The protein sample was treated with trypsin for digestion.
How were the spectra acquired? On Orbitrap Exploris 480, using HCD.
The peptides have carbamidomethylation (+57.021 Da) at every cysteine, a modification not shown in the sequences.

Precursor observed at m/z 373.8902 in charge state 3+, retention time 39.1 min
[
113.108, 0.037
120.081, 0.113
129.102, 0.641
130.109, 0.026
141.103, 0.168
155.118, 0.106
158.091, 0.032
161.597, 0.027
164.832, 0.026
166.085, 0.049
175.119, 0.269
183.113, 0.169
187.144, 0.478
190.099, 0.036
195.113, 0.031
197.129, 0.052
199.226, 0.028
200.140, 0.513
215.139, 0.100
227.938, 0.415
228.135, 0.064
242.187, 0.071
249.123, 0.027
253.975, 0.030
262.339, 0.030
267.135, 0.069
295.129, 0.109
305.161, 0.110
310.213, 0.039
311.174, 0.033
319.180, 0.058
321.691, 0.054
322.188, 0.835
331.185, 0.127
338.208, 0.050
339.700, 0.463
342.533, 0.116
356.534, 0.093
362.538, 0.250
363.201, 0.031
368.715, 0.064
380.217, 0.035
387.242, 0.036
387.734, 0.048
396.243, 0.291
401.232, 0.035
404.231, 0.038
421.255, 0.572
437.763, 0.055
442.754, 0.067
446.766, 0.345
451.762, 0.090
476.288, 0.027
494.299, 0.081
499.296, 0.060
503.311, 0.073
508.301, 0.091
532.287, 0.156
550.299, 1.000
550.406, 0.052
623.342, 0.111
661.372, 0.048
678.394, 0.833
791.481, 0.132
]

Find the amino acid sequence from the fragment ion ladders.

The precursor ion (m/z 373.8902, charge 3+) has a neutral mass of 1118.649 Da.

y series, C-terminal residue first, counted from water plus a proton (19.018):
y1 175.119: +156.101 = R
y2 322.188: +147.069 = F
y3 421.255: +99.067 = V
y4 550.299: +129.044 = E
y5 678.394: +128.095 = K
y6 791.481: +113.087 = L/I
Interval from the last y ion to the full peptide (MH+): 328.18 = an unresolved gap

Putting the steps together: [gap 328.18]LKEVFR. This is not a full sequence. Each L may be isoleucine.

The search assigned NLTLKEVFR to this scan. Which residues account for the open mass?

328.18 Da is NLT, whose residues add up to 328.175.
Peptide mass: 1118.645 Da (calculated).

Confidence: secure
Matched peaks:
ion	m/z
imm(F)	120.081
y1-NH3	158.091
y2^2+	161.597
y1	175.119
LT-CO internal	187.144
LT-H2O internal	197.129
a2	200.140
LT internal	215.139
b2	228.135
LK internal	242.187
y2-NH3	305.161
b3-H2O	311.174
y2	322.188
y5-NH3^2+	331.185
y5^2+	339.700
y6-H2O^2+	387.242
y6-NH3^2+	387.734
y6^2+	396.243
y3-NH3	404.231
y3	421.255
y7-H2O^2+	437.763
y7^2+	446.766
y8-H2O^2+	494.299
y8^2+	503.311
y4-H2O	532.287
y4	550.299
y5-NH3	661.372
y5	678.394
y6	791.481